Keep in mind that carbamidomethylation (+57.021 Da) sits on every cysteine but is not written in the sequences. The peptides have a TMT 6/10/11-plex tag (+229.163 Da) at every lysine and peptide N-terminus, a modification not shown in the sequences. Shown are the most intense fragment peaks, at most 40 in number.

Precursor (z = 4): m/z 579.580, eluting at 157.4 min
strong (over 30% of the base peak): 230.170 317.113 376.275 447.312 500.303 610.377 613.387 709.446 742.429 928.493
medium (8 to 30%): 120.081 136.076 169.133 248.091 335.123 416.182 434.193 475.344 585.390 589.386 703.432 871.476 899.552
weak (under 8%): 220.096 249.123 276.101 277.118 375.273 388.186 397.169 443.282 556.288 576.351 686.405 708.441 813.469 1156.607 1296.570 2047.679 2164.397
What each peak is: 376.275 = y1, 475.344 = y2, 589.386 = y3, 703.432 = y4, 899.552 = y6, 443.282 = b2, 500.303 = b3, 613.387 = b4, 742.429 = b5, 871.476 = b6, 928.493 = b7, 1156.607 = b9, 686.405 = y4-NH3, 585.390 = a4, 249.123 = internal-EF-CO, 277.118 = internal-EF, 120.081 = Imm-F, 230.170 = tag ion
Assignment: VNGLEEGVEFLPVNNVK (confidence 0.99)
Molecular formula: C99[13C]8H173N23[15N]2O31 | Monoisotopic mass: 2314.2938 Da | Explained intensity: 53% | Cleavages seen: 12 of 16 | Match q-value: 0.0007 | Species: Homo sapiens | Residues whose order the peaks leave open: V1-N2, V8-E9, F10-L11, P12-V13

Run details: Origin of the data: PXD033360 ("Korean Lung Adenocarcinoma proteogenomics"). This sample is of Homo sapiens origin. Sample conditions: material: lung tissue; clinical group: never-smoker lung adenocarcinoma without EGFR or ALK alteration; extract: tryptic peptides, high-pH reversed-phase fraction, global proteome; fraction: 12. The protease here was trypsin. These are HCD spectra acquired on Q Exactive.